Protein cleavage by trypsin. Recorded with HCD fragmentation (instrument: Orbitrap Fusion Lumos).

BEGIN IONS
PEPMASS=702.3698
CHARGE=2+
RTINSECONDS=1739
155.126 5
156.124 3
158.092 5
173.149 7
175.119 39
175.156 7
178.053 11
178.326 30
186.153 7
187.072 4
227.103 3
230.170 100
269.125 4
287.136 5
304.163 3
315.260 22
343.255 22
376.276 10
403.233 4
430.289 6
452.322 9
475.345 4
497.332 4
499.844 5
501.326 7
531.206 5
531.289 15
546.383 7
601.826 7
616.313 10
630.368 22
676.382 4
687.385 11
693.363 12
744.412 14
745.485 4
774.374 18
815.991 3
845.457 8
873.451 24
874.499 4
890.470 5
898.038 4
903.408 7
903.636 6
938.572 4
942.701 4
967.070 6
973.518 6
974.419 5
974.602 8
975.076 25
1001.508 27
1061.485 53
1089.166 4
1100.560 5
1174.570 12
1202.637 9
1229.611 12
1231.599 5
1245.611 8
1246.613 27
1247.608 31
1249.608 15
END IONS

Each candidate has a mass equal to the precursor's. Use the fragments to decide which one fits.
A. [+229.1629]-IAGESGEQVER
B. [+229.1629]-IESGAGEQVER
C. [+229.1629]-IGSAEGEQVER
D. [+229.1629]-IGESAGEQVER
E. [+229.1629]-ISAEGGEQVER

E, sequence [+229.1629]-ISAEGGEQVER.

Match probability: 99%
Assignments:
230.170 → whole tag
1061.485 → y10
175.119 → y1
1001.508 → b8
873.451 → b7
315.260 → a1
343.255 → b1
630.368 → b4
774.374 → y7
531.289 → y4
744.412 → b6
693.363 → p-H2O²⁺
1229.611 → b10
687.385 → b5
845.457 → a7
501.326 → b3
903.408 → y8
430.289 → b2
973.518 → a8
1100.560 → b9
158.092 → y1-NH3
287.136 → y2-NH3
187.072 → internal EG
403.233 → y3
304.163 → y2
Probably co-isolated: [+229.1629]-AEADK[+229.1629]NDK[+229.1629]AVK[+229.1629] [z=3] - y1 376.276, y2 475.345, y3 546.383, b4 616.313, y4 903.636, b7 1202.637